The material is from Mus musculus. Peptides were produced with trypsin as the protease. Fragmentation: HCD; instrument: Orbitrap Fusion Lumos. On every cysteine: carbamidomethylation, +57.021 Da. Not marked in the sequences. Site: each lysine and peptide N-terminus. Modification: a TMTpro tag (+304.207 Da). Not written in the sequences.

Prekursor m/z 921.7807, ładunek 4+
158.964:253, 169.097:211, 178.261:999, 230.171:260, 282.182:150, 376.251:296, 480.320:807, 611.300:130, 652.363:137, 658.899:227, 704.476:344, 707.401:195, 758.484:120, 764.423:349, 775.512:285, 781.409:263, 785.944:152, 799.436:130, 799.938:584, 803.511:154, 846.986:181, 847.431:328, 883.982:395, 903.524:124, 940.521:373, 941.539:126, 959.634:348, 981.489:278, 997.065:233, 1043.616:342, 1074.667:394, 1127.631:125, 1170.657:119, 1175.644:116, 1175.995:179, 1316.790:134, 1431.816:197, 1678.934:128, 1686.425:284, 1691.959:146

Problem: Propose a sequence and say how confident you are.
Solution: AFEEAEKNAPAIIFIDELDAIAPKR
Conf.: 0.99

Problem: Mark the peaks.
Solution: y6++ = 480.320 | b9++ = 799.938 | b11++ = 883.982 | y7 = 1074.667 | b12++ = 940.521 | b8++ = 764.423 | y6 = 959.634 | y3 = 704.476 | y16++ = 1043.616 | b1 = 376.251 | y4 = 775.512 | b6 = 981.489 | b4 = 781.409 | b13++ = 997.065 | y9++ = 658.899 | internal AP = 169.097 | y10 = 1431.816 | b7++ = 707.401 | internal PAI = 282.182 | y12 = 1691.959 | b3 = 652.363 | y9 = 1316.790 | y18-NH3++ = 1127.631 | y4-NH3 = 758.484 | b24+++ = 1170.657 | b16-H2O++ = 1175.644

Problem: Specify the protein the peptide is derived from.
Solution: Transitional endoplasmic reticulum ATPase (Vcp, Q01853), residues 289 to 313.

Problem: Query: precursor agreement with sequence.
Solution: Computed m/z 921.7762, giving +4.9 ppm error.